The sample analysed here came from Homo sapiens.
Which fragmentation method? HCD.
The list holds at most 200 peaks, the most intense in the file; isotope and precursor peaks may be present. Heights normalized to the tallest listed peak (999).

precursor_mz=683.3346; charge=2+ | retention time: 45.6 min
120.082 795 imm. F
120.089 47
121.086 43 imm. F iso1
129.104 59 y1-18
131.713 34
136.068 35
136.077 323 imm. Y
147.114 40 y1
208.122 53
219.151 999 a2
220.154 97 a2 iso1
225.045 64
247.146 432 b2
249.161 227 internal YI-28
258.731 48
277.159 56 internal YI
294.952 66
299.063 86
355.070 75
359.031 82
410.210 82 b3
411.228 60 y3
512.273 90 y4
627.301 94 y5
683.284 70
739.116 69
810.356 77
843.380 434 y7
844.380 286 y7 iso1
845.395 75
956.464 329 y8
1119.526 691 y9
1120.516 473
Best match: FVYITDDTYTK
P(correct): 0.99
Formula: C64H92N12O21 | Theoretical neutral mass: 1364.6500 Da | Mass error: +3.4 ppm | Bonds covered: 7 of 10 | Measured neutral mass: 1364.655 Da | Stretches of unproven order: F1-V2, T5-D6, Y9-T10